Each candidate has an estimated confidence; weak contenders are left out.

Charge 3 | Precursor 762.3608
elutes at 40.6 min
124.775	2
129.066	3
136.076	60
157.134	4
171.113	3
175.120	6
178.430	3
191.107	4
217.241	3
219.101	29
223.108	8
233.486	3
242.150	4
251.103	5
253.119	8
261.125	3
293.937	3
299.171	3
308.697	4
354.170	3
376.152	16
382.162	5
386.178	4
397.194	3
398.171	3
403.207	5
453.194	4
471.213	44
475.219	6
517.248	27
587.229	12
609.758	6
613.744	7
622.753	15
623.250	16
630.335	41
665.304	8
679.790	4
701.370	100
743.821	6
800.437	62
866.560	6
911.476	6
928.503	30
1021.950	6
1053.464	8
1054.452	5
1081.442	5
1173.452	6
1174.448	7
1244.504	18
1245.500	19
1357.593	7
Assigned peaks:
  701.370 y6
  800.437 y7
  136.076 imm Y
  630.335 y5
  928.503 y8
  517.248 y4
  1245.500 b10 iso1
  1244.504 b10
  623.250 b10^2 iso1
  622.753 b10^2
  587.229 b9^2
  223.108 a2
  613.744 b10-18^2
  1357.593 b11
  1174.448 b9 iso1
  911.476 y8-17
  175.120 y1
  1173.452 b9
  403.207 y3
  251.103 b2
  242.150 int. LQ
  386.178 y3-17
  299.171 int. QVA
  171.113 int. VA
Interpretation: YSTM[Oxidation]ERMEEALQVAINNNR (0.55) / YSTMERM[Oxidation]EEALQVAINNNR (0.40)
Too few site-determining ions to place the modification firmly.
Taxon: Homo sapiens

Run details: The sample derives from Homo sapiens. The protease used was trypsin. Precursor fragmentation: HCD.